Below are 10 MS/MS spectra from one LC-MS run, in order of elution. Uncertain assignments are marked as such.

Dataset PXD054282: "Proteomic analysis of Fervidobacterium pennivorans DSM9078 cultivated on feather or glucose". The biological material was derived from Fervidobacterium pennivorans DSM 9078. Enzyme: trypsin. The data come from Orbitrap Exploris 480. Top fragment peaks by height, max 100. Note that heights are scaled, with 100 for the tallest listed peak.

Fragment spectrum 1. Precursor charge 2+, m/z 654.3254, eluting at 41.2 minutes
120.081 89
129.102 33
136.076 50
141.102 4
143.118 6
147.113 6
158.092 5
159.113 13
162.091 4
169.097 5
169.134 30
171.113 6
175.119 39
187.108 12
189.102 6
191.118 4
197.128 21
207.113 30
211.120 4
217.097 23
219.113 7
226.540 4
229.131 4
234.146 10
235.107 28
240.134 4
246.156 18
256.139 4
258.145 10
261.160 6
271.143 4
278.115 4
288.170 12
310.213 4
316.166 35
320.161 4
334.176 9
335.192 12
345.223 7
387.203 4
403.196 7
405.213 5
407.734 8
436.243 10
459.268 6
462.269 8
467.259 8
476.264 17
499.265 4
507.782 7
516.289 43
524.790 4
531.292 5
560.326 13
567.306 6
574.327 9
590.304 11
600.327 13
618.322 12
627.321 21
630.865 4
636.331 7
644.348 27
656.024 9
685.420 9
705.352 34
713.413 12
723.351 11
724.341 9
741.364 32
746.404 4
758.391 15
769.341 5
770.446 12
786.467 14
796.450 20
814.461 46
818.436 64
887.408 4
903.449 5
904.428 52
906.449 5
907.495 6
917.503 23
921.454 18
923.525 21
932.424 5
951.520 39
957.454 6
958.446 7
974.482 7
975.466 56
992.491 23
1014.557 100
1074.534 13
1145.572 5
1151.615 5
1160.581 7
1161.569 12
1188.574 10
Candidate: no reliable match

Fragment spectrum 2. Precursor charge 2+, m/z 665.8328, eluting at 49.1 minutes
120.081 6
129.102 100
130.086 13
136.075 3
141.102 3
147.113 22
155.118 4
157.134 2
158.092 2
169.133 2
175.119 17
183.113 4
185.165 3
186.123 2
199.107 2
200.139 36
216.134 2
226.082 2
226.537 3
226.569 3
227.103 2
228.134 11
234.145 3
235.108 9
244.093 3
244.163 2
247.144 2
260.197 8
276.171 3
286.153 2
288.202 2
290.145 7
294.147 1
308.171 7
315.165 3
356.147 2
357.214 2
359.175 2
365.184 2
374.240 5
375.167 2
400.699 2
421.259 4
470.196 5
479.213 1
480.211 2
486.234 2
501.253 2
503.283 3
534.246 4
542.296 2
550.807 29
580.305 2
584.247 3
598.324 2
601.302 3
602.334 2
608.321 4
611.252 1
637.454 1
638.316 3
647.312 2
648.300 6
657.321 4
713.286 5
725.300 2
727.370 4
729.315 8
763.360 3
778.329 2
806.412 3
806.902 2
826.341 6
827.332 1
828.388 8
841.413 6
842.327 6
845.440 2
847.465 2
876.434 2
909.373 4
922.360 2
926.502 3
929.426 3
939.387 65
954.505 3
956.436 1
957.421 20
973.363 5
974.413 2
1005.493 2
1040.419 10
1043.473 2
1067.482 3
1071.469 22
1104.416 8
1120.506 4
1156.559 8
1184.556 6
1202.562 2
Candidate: DDVRNEVENLK (confidence 99%)
Matched intensity: 43%
Stretches of unproven order: V3-R4, N5-E6
Interpreted peaks:
- y1-H2O, 129.102
- y9++, 550.807
- y1, 147.113
- b9, 1071.469
- b8, 957.421
- y1-NH3, 130.086
- b7, 828.388
- b6, 729.315
- y2, 260.197
- a10, 1156.559
- b10, 1184.556
- y3, 374.240
- precursor-NH3++, 657.321
- y10++, 608.321
- y4, 503.283
- y3-NH3, 357.214
- y9-NH3++, 542.296
- a9, 1043.473
- y7, 845.440
- b4, 486.234
- b8++, 479.213

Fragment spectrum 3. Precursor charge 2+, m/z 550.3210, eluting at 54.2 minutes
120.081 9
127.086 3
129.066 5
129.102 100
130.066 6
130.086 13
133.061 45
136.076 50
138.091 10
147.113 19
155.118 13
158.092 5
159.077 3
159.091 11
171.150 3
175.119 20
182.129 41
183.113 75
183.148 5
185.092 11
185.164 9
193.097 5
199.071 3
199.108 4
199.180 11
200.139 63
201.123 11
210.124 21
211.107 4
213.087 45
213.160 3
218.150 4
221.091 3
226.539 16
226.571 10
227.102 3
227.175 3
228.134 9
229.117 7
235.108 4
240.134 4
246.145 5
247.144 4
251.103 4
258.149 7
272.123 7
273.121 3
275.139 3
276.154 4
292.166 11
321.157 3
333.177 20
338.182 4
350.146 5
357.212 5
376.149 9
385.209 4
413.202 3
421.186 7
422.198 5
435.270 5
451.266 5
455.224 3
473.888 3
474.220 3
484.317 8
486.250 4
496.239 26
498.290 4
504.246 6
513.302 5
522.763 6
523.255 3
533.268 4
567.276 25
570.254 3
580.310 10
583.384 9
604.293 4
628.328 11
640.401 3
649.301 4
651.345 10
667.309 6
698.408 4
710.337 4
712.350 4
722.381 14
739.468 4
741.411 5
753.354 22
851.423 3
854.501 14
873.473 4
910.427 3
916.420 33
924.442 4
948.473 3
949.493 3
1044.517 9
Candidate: LLKEVGVDIN (confidence 85%) / other (confidence 15%)
Matched intensity: 11%
Stretches of unproven order: K3-E4
Interpreted peaks:
- y1, 133.061
- b8, 854.501
- a2, 199.180
- b5, 583.384
- y2-H2O, 228.134
- b4, 484.317
- y2-NH3, 229.117
- y2, 246.145
- y8, 873.473
- b7, 739.468
- b2, 227.175
- b6, 640.401

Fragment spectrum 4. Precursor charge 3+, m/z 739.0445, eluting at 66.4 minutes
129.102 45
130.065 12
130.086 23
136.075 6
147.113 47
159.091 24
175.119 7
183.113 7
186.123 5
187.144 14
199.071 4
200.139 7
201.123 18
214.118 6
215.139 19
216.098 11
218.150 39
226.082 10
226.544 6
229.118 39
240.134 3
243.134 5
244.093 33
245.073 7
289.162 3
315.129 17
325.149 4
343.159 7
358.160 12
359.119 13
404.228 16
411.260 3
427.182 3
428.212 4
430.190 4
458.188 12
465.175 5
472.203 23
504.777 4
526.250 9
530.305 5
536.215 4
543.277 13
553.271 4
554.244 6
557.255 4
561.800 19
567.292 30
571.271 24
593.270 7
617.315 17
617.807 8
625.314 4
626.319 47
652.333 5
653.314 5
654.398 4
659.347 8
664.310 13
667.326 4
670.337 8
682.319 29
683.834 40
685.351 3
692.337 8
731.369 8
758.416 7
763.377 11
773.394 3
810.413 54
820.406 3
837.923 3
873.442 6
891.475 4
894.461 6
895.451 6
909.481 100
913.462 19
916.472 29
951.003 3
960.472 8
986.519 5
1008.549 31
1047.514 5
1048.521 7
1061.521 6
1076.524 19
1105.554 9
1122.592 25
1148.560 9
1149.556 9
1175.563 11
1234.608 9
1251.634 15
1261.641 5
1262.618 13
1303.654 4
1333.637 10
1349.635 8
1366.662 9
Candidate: NEALLELEKNTSDVEQINR (confidence 90%)
Matched intensity: 13%
Stretches of unproven order: N1-E2, L7-E8, Q16-I17
Interpreted peaks:
- b2, 244.093
- b3, 315.129
- a2, 216.098
- y10, 1175.563
- b2-H2O, 226.082
- y5, 659.347
- y8, 960.472
- b6, 670.337
- y6, 758.416
- y1, 175.119
- y7, 873.442
- y9, 1061.521
- y15++, 894.461
- y4, 530.305
- y11++, 652.333
- b6-NH3, 653.314
- y17++, 986.519
- y11, 1303.654
- b4, 428.212
- y13++, 773.394
- y14++, 837.923
- y2, 289.162
- y16++, 951.003

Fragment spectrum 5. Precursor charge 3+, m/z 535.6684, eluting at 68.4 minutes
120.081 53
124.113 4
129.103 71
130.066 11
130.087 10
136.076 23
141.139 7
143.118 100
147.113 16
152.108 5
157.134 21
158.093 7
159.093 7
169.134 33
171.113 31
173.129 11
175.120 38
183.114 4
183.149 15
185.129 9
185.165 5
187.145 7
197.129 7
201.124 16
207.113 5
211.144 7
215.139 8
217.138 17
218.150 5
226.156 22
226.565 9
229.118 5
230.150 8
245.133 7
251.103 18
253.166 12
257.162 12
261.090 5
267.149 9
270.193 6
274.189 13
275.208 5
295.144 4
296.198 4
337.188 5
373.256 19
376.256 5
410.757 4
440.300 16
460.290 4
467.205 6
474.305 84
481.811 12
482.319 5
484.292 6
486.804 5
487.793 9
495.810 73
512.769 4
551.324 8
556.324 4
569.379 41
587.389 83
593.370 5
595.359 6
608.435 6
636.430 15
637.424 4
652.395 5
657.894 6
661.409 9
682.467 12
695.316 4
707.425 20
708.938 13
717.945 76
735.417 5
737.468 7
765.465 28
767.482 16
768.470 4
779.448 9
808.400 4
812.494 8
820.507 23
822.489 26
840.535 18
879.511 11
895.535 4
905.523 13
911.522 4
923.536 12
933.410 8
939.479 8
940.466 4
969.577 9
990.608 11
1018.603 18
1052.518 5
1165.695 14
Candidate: none found

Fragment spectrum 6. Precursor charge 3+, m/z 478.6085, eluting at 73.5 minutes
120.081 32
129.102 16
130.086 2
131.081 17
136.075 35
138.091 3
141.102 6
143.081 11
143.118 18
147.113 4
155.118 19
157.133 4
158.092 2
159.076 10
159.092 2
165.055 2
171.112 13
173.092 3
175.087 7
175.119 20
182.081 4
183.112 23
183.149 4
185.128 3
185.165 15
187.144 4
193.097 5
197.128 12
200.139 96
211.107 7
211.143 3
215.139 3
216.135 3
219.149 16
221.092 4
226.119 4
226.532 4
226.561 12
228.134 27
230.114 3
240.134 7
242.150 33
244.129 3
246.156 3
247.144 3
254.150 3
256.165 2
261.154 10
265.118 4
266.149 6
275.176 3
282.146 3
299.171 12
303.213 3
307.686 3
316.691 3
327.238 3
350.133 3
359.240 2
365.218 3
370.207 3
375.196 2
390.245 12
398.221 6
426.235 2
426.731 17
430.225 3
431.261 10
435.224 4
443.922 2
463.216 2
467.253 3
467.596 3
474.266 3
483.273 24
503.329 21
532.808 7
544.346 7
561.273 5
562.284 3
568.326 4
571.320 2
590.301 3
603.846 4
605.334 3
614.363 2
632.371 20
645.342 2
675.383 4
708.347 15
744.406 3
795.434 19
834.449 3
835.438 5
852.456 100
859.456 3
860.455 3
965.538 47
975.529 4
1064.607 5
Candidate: NLAAVIGYELSKR (confidence 99%)
Matched intensity: 62%
Stretches of unproven order: N1-L2
Interpreted peaks:
- y7, 852.456
- a2, 200.139
- y8, 965.538
- immonium Y, 136.075
- int AAV, 242.150
- b2, 228.134
- y8++, 483.273
- y4, 503.329
- y5, 632.371
- y1, 175.119
- y6, 795.434
- int AV-CO, 143.118
- y7++, 426.731
- int AV, 171.112
- y3, 390.245
- b3, 299.171
- int AA, 143.081
- y9++, 532.808
- b2-NH3, 211.107
- y6++, 398.221
- y9, 1064.607
- int GY-CO, 193.097
- y11++, 603.846
- y10++, 568.326
- int LA-CO, 157.133
- int GY, 221.092
- y8-H2O++, 474.266
- b4, 370.207
- y5-H2O++, 307.686
- b3-NH3, 282.146
- y2, 303.213
- int LA, 185.128
- int GYE, 350.133
- int SK, 216.135
- y5++, 316.691
- y7-H2O, 834.449
- int LAA, 256.165
- y1-NH3, 158.092
- int IGYE, 463.216
- y5-H2O, 614.363

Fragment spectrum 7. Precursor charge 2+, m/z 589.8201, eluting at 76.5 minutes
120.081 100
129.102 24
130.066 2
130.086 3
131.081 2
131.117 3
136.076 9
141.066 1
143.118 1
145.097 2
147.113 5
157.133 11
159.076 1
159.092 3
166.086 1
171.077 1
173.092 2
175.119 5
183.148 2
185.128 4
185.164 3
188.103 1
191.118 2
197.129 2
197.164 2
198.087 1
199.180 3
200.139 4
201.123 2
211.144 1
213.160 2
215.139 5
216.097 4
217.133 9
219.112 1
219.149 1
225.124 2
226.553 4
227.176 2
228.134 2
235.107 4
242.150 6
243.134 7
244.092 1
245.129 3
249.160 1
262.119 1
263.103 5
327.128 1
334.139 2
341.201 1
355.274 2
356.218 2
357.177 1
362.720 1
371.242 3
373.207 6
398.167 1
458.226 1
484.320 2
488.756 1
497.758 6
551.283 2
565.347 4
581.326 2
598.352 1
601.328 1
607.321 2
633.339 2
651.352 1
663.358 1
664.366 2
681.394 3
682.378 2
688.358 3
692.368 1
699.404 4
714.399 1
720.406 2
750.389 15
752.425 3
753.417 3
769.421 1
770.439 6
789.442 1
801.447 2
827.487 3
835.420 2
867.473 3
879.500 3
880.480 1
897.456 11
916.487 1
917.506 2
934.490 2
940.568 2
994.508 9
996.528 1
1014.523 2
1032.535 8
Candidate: AIPFSNNLFR (confidence 98%)
Matched intensity: 40%
Stretches of unproven order: A1-I2, N6-F9
Interpreted peaks:
- immonium F, 120.081
- y6, 750.389
- y7, 897.456
- a2, 157.133
- y8, 994.508
- y8++, 497.758
- y1, 175.119
- b2, 185.128
- y5, 663.358
- y8-H2O++, 488.756

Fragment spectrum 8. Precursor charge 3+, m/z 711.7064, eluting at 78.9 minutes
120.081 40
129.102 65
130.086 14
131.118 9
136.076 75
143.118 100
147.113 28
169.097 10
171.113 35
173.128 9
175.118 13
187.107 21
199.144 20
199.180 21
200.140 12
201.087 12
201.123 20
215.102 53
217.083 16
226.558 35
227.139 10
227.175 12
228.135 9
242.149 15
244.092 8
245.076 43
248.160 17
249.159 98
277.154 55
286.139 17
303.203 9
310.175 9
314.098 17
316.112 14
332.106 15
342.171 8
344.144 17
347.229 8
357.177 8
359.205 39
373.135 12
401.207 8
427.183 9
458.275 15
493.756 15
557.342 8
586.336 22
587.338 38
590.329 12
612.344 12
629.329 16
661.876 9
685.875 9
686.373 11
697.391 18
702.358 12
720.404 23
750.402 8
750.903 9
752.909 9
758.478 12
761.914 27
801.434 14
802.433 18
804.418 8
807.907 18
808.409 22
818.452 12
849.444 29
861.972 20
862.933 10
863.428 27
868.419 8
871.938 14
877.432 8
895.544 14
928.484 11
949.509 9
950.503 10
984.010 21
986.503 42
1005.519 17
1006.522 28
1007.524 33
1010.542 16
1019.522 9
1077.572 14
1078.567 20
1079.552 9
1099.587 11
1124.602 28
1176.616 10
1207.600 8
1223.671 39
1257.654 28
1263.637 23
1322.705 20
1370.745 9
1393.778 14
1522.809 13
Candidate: IYIQDELGTIHEYVVPSR at M+1 (confidence 99%)
Matched intensity: 32%
Stretches of unproven order: I1-Y2, G8-T9, P16-S17
Interpreted peaks:
- a2, 249.159
- immonium Y, 136.076
- b2, 277.154
- y8, 986.503
- y3, 359.205
- y7, 849.444
- y11, 1257.654
- y15-NH3++, 863.428
- y6, 720.404
- y14++ isotope, 808.409
- y14++, 807.907
- y11++, 629.329
- y4, 458.275
- y8++, 493.756
- y15++, 871.938
- y1, 175.118
- int QDE, 373.135
- y16++, 928.484
- y12++ isotope, 686.373
- y9, 1099.587
- y15-H2O++, 862.933
- y12, 1370.745
- y13++ isotope, 750.903
- y12++, 685.875
- int IQD, 357.177
- y5, 557.342
- y13++, 750.402
- y3-NH3, 342.171

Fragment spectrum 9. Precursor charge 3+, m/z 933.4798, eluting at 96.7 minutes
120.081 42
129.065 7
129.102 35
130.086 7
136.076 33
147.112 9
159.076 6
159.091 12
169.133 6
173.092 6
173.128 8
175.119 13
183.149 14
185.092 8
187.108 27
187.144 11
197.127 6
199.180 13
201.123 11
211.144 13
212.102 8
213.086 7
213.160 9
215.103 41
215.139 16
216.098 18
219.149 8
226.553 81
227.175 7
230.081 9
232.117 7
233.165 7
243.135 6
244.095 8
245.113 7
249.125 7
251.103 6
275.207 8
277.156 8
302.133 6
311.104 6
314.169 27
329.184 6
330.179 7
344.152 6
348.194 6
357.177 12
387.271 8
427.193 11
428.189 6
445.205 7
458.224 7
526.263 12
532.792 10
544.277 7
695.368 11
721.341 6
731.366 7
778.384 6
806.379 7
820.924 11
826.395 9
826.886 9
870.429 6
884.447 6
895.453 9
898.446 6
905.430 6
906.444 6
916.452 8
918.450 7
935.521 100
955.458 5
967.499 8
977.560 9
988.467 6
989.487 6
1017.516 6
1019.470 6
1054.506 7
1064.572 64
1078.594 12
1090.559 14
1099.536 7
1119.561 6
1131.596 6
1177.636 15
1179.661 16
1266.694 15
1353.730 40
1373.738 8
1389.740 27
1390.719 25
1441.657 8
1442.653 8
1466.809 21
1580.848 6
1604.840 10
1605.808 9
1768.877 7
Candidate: DVVFTLNEIYTNPDIPSSYKDVIR (confidence 90%)
Matched intensity: 30%
Stretches of unproven order: D1-V2, F4-E8, T11-N12, P13-D14, P16-D21, V22-I23
Interpreted peaks:
- y9, 1064.572
- immonium F, 120.081
- b2, 215.103
- immonium Y, 136.076
- b3, 314.169
- a2, 187.108
- y12, 1389.740
- y10, 1177.636
- y1, 175.119
- int LNE, 357.177
- y12++, 695.368
- y14, 1604.840
- y9++, 532.792
- y3, 387.271
- int VFT-H2O, 330.179
- b5-H2O, 544.277
- b8, 918.450
- int TLNE, 458.224
- y4-NH3++, 243.135
- y15++, 884.447
- int TLN, 329.184
- int VFT, 348.194

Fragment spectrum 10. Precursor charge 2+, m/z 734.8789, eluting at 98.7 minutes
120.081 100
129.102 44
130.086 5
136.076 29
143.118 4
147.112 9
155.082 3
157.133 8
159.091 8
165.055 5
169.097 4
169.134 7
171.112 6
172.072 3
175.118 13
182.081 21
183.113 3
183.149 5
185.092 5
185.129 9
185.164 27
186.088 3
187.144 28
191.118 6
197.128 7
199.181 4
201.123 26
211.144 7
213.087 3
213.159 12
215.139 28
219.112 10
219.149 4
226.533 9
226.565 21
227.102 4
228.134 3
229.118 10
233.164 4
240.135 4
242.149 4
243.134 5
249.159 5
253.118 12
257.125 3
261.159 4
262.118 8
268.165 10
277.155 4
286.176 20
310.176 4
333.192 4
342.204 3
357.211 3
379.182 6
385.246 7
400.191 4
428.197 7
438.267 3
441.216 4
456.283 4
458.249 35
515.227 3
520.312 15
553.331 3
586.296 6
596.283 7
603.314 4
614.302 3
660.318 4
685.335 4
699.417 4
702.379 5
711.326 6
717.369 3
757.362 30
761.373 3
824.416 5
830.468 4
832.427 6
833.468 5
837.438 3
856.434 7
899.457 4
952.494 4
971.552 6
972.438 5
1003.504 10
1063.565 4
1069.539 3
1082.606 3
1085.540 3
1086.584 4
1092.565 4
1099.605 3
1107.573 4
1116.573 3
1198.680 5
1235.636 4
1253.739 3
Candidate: TIAVAPIGC(cam)SVFAY (confidence 99%)
Matched intensity: 34%
Stretches of unproven order: T1-I2, I7-C9, S10-V11
Interpreted peaks:
- immonium F, 120.081
- immonium Y, 136.076
- b2, 215.139
- a2, 187.144
- y1, 182.081
- b3, 286.176
- y2, 253.118
- b3-H2O, 268.165
- b2-H2O, 197.128
- int PIGC(cam), 428.197
- b4, 385.246
- y5, 586.296
- b10-H2O, 952.494
- int AVA, 242.149
- b5, 456.283
- y3, 400.191
- int PIGC(cam)S, 515.227
- b5-H2O, 438.267
- b6, 553.331